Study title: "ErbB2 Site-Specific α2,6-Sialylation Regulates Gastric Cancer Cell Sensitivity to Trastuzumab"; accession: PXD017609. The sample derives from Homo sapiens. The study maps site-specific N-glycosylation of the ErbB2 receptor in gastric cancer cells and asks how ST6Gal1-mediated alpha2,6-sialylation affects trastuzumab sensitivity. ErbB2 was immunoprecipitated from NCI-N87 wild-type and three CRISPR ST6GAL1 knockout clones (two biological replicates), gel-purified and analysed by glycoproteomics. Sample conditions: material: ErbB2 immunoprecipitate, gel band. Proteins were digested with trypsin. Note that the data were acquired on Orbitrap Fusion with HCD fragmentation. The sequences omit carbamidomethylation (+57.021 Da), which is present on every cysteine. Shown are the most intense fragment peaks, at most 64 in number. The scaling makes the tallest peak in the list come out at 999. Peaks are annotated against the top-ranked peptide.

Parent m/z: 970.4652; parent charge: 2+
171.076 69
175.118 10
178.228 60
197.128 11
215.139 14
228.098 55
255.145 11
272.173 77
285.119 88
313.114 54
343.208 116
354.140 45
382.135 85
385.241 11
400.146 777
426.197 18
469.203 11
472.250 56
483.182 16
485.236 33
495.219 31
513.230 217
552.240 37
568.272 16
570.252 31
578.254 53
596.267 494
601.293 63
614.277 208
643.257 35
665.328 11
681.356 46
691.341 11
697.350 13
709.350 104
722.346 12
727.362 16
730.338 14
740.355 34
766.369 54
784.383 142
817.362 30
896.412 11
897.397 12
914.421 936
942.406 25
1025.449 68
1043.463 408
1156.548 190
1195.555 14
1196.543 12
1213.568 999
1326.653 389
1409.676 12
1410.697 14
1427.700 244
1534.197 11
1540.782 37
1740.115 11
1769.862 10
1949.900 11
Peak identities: 175.12 y1; 272.17 y2; 343.21 y3; 472.25 y4; 601.29 y5; 730.34 y6; 817.36 y7; 914.42 y8; 1043.46 y9; 1156.55 y10; 1213.57 y11; 1326.65 y12; 1427.70 y13; 1540.78 y14; 1769.86 y17; 171.08 b2; 228.10 b3; 285.12 b4; 400.15 b5; 513.23 b6; 614.28 b7; 727.36 b8; 784.38 b9; 255.15 y2-NH3; 896.41 y8-H2O; 897.40 y8-NH3; 1025.45 y9-H2O; 1195.56 y11-H2O; 1196.54 y11-NH3; 382.14 b5-H2O; 495.22 b6-H2O; 596.27 b7-H2O; 709.35 b8-H2O; 766.37 b9-H2O; 485.24 a6; 197.13 internal LT-H2O; 215.14 internal LT; 385.24 internal LTLG; 643.26 internal PSEEEA
Likeliest peptide: (+26.02)-SGGGDLTLGLEPSEEEAPR
Estimated confidence: 90%
Modifications: an acetaldehyde adduct on the N-terminus; Theoretical neutral mass: 1938.9171 Da; Precursor mass error: -0.6 ppm; Explained intensity: 92%; Backbone bonds with an ion: 17 of 18; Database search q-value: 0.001; Protein's organism: Homo sapiens; Neutral mass: 1938.916 Da